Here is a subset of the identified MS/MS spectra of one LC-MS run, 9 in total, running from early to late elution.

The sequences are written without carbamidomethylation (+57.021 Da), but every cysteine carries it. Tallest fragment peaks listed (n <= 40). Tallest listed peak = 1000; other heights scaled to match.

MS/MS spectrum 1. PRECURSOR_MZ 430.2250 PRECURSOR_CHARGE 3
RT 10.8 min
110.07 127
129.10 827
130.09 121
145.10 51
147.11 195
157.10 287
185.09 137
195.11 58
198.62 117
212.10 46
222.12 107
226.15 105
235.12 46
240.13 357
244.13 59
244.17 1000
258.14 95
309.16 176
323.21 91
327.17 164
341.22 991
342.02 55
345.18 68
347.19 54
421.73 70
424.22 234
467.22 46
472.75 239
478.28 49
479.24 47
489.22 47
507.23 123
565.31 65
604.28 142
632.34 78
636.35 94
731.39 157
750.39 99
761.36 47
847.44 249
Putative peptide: EKSPPNASHPPK
Estimated confidence: 99%
Elemental formula: C56H89N17O18
Precursor error: -3.1 ppm
From protein: CapZ-interacting protein (RCSD1, Q6JBY9)
Protein's organism: Homo sapiens
Interpreted peaks: y1 (147.11), y2 (244.17), y3 (341.22), y4 (478.28), y5 (565.31), y6 (636.35), y7 (750.39), y8 (847.44), y8(2+) (424.22), y9(2+) (472.75), b2 (258.14), b3 (345.18), b6(2+) (327.17), y1-H2O (129.10), y1-NH3 (130.09), y2-H2O (226.15), y3-H2O (323.21), b2-H2O (240.13), int(SP-CO) (157.10), int(SP) (185.09), int(PP) (195.11), int(PN) (212.10), int(HP) (235.12), int(PPN) (309.16), int(PPNAS) (467.22), int(PNASH) (507.23), int(PPNASH) (604.28), H immonium (110.07)

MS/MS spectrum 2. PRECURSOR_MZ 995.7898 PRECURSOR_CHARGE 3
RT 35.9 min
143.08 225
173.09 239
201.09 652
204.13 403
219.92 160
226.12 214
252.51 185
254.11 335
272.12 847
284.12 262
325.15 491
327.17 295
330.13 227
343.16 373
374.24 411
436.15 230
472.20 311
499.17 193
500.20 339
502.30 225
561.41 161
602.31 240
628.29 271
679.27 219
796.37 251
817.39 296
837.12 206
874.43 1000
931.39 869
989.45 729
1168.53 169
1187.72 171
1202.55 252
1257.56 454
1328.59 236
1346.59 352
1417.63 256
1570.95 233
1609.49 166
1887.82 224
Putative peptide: EAAAEPDASEKPAEATAGSGGVN[Deamidated]GGEEQGLGK
Estimated confidence: 90%
Elemental formula: C121H193N35O53
Precursor error: -0.2 ppm
From protein: Heterogeneous nuclear ribonucleoprotein U-like protein 2 (HNRNPUL2, Q1KMD3)
Protein's organism: Homo sapiens
Interpreted peaks: y2 (204.13), y4 (374.24), y5 (502.30), y8 (817.39), y9 (874.43), y10 (989.45), y13 (1202.55), b2 (201.09), b3 (272.12), b4 (343.16), b5 (472.20), y15-H2O (1328.59), b3-H2O (254.11), b4-H2O (325.15), a2 (173.09), int(AA) (143.08), int(PDA) (284.12), int(PDASE) (500.20), int(PDASEK) (628.29)

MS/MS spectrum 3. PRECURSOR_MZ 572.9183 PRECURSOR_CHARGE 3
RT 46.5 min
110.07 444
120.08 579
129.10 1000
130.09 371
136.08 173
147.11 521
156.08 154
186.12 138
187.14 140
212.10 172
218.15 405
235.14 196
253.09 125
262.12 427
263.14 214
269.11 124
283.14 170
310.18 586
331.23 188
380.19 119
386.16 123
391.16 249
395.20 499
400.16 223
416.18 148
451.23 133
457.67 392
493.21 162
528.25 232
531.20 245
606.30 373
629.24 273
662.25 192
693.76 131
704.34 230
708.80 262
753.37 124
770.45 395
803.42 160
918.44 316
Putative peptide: N[Deamidated]GKDDMHDVEDELAK
Estimated confidence: 99%
Elemental formula: C69H109N19O30S
Precursor error: +1.3 ppm
From protein: Gamma-adducin (ADD3, Q9UEY8)
Protein's organism: Homo sapiens
Interpreted peaks: y1 (147.11), y2 (218.15), y3 (331.23), y6 (704.34), y7 (803.42), y8 (918.44), y9(2+) (528.25), y12(2+) (708.80), b4 (416.18), b5 (531.20), b6 (662.25), b7(2+) (400.16), b8(2+) (457.67), b11(2+) (629.24), b12(2+) (693.76), y1-H2O (129.10), y1-NH3 (130.09), b3-H2O (283.14), int(GK) (186.12), int(HD) (253.09), int(MH) (269.11), H immonium (110.07)

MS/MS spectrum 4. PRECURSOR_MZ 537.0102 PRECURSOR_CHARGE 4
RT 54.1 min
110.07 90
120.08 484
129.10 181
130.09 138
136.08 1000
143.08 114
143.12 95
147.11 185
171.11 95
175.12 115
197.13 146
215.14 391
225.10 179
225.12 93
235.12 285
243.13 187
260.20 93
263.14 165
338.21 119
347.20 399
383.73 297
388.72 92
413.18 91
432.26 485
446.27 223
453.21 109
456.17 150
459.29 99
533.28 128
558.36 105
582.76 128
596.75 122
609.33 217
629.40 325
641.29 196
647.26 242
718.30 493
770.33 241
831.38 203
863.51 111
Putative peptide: STSHLDEFYSDPHAVAGALK
Estimated confidence: 99%
Elemental formula: C95H141N25O32
Precursor error: -2.7 ppm
From protein: Rho GTPase-activating protein 17 (ARHGAP17, Q68EM7)
Protein's organism: Homo sapiens
Interpreted peaks: y1 (147.11), y2 (260.20), y5 (459.29), y6 (558.36), y7 (629.40), y8(2+) (383.73), y9 (863.51), y9(2+) (432.26), y11(2+) (533.28), b4 (413.18), b6 (641.29), b7 (770.33), y1-H2O (129.10), y1-NH3 (130.09), int(AV-CO) (143.12), int(AV) (171.11), int(SH) (225.10), int(PH) (235.12), int(SHLD) (453.21), H immonium (110.07), F immonium (120.08), Y immonium (136.08)

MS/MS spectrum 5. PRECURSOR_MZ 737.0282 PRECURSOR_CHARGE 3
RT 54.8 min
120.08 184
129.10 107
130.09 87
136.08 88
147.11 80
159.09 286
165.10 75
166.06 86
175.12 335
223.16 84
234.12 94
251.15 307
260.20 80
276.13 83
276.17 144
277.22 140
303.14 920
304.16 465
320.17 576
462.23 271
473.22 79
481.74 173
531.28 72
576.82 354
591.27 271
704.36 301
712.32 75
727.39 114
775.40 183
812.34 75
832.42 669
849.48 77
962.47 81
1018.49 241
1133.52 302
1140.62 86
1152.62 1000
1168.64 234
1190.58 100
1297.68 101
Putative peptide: LHKPENQDIDWGALEGETR as its M+1 isotope
Estimated confidence: 90%
Elemental formula: C95H146N28O33
From protein: Plastin-2 (LCP1, P13796)
Protein's organism: Homo sapiens
Interpreted peaks: y1 (175.12), y2 (276.17), y4 (462.23), y5 (591.27), y6 (704.36), y7 (775.40), y8 (832.42), y9 (1018.49), y10 (1133.52), b2 (251.15), b8 (962.47), b8(2+) (481.74), b10 (1190.58), b8-NH3(2+) (473.22), a2 (223.16), W immonium (159.09)

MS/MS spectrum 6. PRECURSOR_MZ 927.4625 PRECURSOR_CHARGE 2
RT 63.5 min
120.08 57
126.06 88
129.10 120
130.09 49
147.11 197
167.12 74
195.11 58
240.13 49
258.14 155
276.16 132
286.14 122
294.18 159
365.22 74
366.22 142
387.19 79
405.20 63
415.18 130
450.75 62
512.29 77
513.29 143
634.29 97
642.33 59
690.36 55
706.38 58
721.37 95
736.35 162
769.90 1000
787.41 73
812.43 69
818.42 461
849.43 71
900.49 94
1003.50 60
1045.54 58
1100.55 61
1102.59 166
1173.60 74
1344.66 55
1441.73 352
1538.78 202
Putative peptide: MSPPPGNAGPVIMSIEEK
Estimated confidence: 99%
Elemental formula: C80H132N20O26S2
Precursor error: +2.2 ppm
From protein: Polyadenylate-binding protein 2 (PABPN1, Q86U42)
Protein's organism: Homo sapiens
Interpreted peaks: y1 (147.11), y2 (276.16), y3 (405.20), y6 (736.35), y7 (849.43), y9 (1045.54), y10 (1102.59), y11 (1173.60), y13 (1344.66), y14 (1441.73), y14(2+) (721.37), y15 (1538.78), y15(2+) (769.90), y16(2+) (818.42), y1-H2O (129.10), y1-NH3 (130.09), y2-H2O (258.14), y3-H2O (387.19), b12-H2O (1100.55), int(PP-CO) (167.12), int(PP) (195.11)

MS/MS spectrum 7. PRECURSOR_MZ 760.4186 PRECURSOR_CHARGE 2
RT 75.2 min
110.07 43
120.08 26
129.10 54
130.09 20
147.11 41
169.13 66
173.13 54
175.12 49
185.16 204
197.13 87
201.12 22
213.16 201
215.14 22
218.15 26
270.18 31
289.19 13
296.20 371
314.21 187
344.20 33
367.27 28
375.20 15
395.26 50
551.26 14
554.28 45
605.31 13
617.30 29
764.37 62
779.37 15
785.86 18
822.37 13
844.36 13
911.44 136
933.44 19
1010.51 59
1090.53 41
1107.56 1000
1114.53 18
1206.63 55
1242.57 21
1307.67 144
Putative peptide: VITVPVFFNQAER
Estimated confidence: 99%
Elemental formula: C71H110N18O19
Precursor error: +2.1 ppm
From protein: Hypoxia up-regulated protein 1 (HYOU1, Q9Y4L1)
Protein's organism: Homo sapiens
Interpreted peaks: y1 (175.12), y3 (375.20), y5 (617.30), y6 (764.37), y7 (911.44), y8 (1010.51), y9 (1107.56), y9(2+) (554.28), y10 (1206.63), y11 (1307.67), b2 (213.16), b3 (314.21), y9-NH3 (1090.53), b3-H2O (296.20), b4-H2O (395.26), a2 (185.16), int(VP-CO) (169.13), int(TV-CO) (173.13), int(VP) (197.13), int(TV) (201.12), int(IT) (215.14), int(PVF) (344.20), int(PVFFN) (605.31), F immonium (120.08)

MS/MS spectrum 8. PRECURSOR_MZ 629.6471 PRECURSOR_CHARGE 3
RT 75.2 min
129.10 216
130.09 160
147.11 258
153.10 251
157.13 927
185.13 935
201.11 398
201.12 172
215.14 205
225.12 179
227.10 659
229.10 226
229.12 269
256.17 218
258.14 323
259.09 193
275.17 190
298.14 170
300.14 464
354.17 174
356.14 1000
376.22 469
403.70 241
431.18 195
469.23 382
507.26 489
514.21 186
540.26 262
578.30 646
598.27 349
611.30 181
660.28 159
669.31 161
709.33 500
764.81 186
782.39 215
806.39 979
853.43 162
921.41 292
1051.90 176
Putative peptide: ALAPEELELDPMAMTQK
Estimated confidence: 99%
Elemental formula: C81H135N19O28S2
Precursor error: +1.6 ppm
From protein: Splicing factor 3B subunit 2 (SF3B2, Q13435)
Protein's organism: Homo sapiens
Interpreted peaks: y1 (147.11), y2 (275.17), y3 (376.22), y4 (507.26), y5 (578.30), y6 (709.33), y7 (806.39), y7(2+) (403.70), y8 (921.41), b2 (185.13), b3 (256.17), b6 (611.30), b8 (853.43), y1-H2O (129.10), y1-NH3 (130.09), y2-NH3 (258.14), a2 (157.13), int(PM-CO) (201.11), int(LD-CO) (201.12), int(PE) (227.10), int(PM) (229.10), int(LD) (229.12), int(EE) (259.09), int(APE) (298.14), int(PMA) (300.14), int(PEE) (356.14), int(PMAM) (431.18), int(PEEL) (469.23), int(PEELE) (598.27), int(PMAMTQ) (660.28)

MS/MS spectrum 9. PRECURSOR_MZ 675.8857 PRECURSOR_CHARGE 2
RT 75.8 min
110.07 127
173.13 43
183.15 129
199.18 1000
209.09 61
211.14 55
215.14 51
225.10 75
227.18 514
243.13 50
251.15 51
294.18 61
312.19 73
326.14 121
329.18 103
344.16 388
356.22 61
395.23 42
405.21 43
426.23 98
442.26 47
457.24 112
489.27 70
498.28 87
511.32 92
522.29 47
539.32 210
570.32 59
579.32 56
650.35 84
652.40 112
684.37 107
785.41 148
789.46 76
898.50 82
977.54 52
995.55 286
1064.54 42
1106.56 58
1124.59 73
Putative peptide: LIEPLTNLIHST
Estimated confidence: 99%
Elemental formula: C61H103N15O19
Precursor error: +1.0 ppm
From protein: AP-3 complex subunit delta-1 (AP3D1, O14617)
Protein's organism: Homo sapiens
Interpreted peaks: y3 (344.16), y4 (457.24), y5 (570.32), y6 (684.37), y7 (785.41), y8 (898.50), y9 (995.55), y9(2+) (498.28), y10 (1124.59), b2 (227.18), b3 (356.22), y3-H2O (326.14), y9-H2O (977.54), y9-H2O(2+) (489.27), a2 (199.18), int(PL-CO) (183.15), int(PL) (211.14), int(LT) (215.14), int(HS) (225.10), int(IE) (243.13), int(IH) (251.15), int(PLT-H2O) (294.18), int(PLT) (312.19), int(LTN) (329.18), int(PLTN) (426.23), int(LTNL) (442.26), int(PLTNL) (539.32), int(PLTNLI) (652.40), H immonium (110.07)

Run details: Biological source: Homo sapiens. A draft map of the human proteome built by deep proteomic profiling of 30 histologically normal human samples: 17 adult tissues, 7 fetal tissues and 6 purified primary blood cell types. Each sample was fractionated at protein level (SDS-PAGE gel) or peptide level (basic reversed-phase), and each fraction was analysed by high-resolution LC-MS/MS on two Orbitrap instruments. Recorded for this sample: clinical group: histologically normal; time: adult; material: B cells; extract: basic reversed-phase peptide fractionation; method: basic reversed-phase fractionation, LTQ Orbitrap Elite; fraction: 09. Fragmentation technique: HCD.